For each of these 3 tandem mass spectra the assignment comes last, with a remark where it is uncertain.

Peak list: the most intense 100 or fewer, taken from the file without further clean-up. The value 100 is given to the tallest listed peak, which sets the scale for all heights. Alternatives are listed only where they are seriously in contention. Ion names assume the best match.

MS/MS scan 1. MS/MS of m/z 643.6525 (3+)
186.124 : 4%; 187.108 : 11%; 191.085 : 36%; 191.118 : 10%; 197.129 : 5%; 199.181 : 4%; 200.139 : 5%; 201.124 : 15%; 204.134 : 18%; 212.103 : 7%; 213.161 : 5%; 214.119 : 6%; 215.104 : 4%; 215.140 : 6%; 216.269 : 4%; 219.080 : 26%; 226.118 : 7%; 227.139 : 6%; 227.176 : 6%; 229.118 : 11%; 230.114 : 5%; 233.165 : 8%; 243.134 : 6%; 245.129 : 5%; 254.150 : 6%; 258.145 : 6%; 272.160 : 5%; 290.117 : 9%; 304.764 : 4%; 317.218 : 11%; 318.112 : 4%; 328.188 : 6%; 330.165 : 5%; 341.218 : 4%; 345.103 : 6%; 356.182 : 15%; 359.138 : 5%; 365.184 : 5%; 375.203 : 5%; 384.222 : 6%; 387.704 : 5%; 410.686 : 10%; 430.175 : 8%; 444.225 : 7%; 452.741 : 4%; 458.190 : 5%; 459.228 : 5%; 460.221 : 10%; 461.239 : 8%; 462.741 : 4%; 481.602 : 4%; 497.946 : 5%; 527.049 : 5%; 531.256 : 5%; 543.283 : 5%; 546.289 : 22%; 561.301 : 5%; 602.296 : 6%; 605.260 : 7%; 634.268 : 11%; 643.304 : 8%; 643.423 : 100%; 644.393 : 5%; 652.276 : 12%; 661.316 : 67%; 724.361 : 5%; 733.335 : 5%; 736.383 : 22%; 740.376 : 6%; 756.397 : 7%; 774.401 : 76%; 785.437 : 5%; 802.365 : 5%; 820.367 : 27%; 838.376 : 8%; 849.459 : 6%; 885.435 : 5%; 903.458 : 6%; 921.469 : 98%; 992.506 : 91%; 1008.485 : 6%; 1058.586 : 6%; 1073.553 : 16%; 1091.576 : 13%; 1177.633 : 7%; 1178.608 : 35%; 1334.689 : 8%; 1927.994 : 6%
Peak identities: 186.124 (y2-H2O) | 187.108 (y2-NH3) | 191.085 (a2) | 201.124 (LD-CO internal) | 204.134 (y2) | 212.103 (ASA-H2O internal) | 219.080 (b2) | 229.118 (LD internal) | 230.114 (ASA internal) | 258.145 (SVA internal) | 290.117 (b3) | 317.218 (y3) | 345.103 (DND internal) | 359.138 (b4-H2O) | 375.203 (AFGV internal) | 387.704 (y7 2+) | 430.175 (b5-H2O) | 458.190 (LDND internal) | 461.239 (y8 2+) | 546.289 (y5) | 634.268 (b7-H2O) | 652.276 (b7) | 661.316 (y6) | 733.335 (b8-H2O) | 774.401 (y7) | 820.367 (b9-H2O) | 838.376 (b9) | 903.458 (y8-H2O) | 921.469 (y8) | 992.506 (y9) | 1008.485 (b11) | 1091.576 (y10) | 1178.608 (y11) | 1334.689 (y13)
Hits:
1. SMASAFGVSVAFLDNDLGK: secure, 99%
Calculated monoisotopic mass: 1927.9350 Da
Precursor mass error: +0.4 ppm
Precursor neutral mass: 1927.936 Da

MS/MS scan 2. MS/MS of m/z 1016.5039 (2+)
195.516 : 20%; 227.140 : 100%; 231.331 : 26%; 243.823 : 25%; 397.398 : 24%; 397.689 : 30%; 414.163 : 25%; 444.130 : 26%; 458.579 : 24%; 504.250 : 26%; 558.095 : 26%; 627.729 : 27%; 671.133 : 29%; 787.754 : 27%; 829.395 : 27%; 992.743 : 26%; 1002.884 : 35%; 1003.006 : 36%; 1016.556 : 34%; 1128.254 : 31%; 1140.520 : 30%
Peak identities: none made
Hits: not identified
Precursor neutral mass: 2030.993 Da

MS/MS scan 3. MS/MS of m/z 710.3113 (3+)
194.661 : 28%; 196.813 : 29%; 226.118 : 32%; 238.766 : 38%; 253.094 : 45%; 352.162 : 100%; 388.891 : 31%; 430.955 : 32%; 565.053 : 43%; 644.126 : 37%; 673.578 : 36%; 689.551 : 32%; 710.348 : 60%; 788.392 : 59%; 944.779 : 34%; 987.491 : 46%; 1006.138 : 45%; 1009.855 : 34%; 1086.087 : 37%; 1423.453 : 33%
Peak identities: none made
Hits: no peptide assigned
Precursor neutral mass: 2127.912 Da

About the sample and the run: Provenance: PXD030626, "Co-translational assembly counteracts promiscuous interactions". The analysed material came from Saccharomyces cerevisiae. Proteolysis was carried out with trypsin. Instrument | Orbitrap Fusion Lumos. Multiply charged fragments may be listed at their singly charged m/z, since the data were charge-deconvoluted.